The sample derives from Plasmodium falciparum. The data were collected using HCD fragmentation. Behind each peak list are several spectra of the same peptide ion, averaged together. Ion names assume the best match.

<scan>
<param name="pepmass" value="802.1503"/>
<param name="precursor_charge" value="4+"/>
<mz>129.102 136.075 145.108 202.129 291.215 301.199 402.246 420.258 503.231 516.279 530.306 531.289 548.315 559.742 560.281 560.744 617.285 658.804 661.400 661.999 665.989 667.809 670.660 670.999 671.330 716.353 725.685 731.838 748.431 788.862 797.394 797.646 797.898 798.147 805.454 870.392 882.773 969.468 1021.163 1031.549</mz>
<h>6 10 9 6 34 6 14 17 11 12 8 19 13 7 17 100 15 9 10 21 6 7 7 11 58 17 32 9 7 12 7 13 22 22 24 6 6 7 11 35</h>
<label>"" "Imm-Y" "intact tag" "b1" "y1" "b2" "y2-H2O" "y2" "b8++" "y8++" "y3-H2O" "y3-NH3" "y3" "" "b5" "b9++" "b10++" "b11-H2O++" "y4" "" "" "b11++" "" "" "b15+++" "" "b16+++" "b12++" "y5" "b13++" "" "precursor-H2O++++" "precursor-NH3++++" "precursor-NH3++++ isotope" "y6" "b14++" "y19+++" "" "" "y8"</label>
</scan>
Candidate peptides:
- [+144.1021]-GVGSDRC[+57.0215]EDITQNYK[+144.1021]YPEGSLQEK[+144.1021], 0.99
PTMs: an iTRAQ 4-plex tag on the N-terminus, carbamidomethylation on C7, an iTRAQ 4-plex tag on K15 and an iTRAQ 4-plex tag on K24
Molecular formula: C128[13C]9H217N36[15N]3O47S
Monoisotopic mass: 3204.5723 Da
Explained intensity: 85%
Bonds covered: 18 of 23
Residues the ladder does not order: G3-D5, R6-E8, P17-E18